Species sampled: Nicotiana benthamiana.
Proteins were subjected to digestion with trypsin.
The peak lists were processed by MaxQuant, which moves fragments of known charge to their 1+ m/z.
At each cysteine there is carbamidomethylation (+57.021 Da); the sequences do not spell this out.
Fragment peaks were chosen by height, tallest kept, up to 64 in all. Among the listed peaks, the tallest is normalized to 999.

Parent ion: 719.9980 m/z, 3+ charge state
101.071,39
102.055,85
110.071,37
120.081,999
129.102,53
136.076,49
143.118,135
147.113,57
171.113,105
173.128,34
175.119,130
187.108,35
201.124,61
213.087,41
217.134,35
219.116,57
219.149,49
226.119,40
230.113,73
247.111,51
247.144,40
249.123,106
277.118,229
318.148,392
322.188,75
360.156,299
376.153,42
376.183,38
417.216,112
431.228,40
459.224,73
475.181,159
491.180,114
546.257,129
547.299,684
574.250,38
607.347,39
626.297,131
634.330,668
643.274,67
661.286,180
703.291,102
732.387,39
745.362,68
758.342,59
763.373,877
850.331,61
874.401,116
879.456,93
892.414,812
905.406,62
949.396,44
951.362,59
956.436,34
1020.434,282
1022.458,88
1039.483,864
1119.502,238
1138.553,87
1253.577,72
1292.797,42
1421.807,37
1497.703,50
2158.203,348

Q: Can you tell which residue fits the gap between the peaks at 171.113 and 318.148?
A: gap=147.035; residue=methionine (M) with oxidation; residue mass=147.035

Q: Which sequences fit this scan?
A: GIM[Oxidation]VEDPFDVFEESPQFR
Certainty: 99%
Runners-up: none

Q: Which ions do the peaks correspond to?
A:
- 101.071: imm. Q
- 102.055: imm. E
- 120.081: imm. F
- 143.118: a2+
- 171.113: b2+
- 175.119: y1+
- 213.087: DP internal
- 219.116: M[Oxidation]V-CO internal
- 219.149: VF-CO internal
- 226.119: PQ internal
- 247.111: M[Oxidation]V internal
- 247.144: VF internal
- 249.123: FE-CO internal
- 277.118: FE internal
- 318.148: b3+
- 322.188: y2+
- 360.156: DPF internal
- 376.153: M[Oxidation]VE internal
- 417.216: b4+
- 459.224: PFDV internal
- 475.181: DPFD internal
- 491.180: M[Oxidation]VED internal
- 546.257: b5+
- 547.299: y4+
- 634.330: y5+
- 643.274: b6-H2O+
- 661.286: b6+
- 745.362: y6-H2O+
- 758.342: b7+
- 763.373: y6+
- 874.401: y7-H2O+
- 892.414: y7+
- 905.406: b8+
- 956.436: b9-CH4SO+
- 1020.434: b9+
- 1022.458: y8-NH3+
- 1039.483: y8+
- 1119.502: b10+
- 1138.553: y9+
- 1253.577: y10+
- 1497.703: y12+

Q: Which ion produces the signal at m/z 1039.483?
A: The identity of the m/z 1039.483 peak is y8+: the last 8 residues (FEESPQFR), charge 1+.

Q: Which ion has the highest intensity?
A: m/z 120.081 is identified as imm. F, representing the immonium ion of phenylalanine.

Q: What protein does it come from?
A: Protein argonaute 4-like (LOC104233311, A0A1U7X5P4, Nicotiana sylvestris), residues 517 to 534 (other genes whose proteins hold it: 3).

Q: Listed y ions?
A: y1, y2, y4, y5, y6, y7, y8, y9, y10 and y12.